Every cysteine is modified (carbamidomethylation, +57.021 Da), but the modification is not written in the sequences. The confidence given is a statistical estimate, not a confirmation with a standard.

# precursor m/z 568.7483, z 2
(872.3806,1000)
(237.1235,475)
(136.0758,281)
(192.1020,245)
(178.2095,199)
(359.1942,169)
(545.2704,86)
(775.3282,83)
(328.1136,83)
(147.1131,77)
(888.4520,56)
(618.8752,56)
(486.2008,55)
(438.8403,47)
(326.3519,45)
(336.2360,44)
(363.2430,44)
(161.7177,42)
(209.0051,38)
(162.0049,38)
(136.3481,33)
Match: YTPDDWPDK (confidence 99%)
PTMs: none
Elemental formula: C52H69N11O18
Error: -0.1 ppm
Matched intensity: 71%
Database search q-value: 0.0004
Protein: Leucine-rich repeat-containing protein 40-like isoform X1 (LOC113497774, A0A7E5VYU2)
Protein positions: 389-397
Organism: Trichoplusia ni
Observed mass: 1135.482 Da
Order not fixed by the main ion series: Y1-T2, P7-D8
Peak annotations:
136.0758	immonium Y
147.1131	y1
237.1235	a2
328.1136	internal PDD
359.1942	y3
545.2704	y4
775.3282	y6
872.3806	y7

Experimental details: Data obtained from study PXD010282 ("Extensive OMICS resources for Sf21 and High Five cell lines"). Species in the dataset: Spodoptera frugiperda and Trichoplusia ni. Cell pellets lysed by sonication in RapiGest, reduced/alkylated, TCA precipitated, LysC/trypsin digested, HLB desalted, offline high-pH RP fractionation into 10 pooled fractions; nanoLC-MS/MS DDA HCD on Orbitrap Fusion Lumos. Conditions of this sample: strain: High Five; material: cells; extract: tryptic peptides, high pH reversed-phase prefractionated; method: MaxQuant Andromeda peak list, HCD FTMS. The protein sample was treated with trypsin for digestion. These are deconvoluted peaks, so an ion of higher charge, the precursor included, can appear at its 1+ m/z.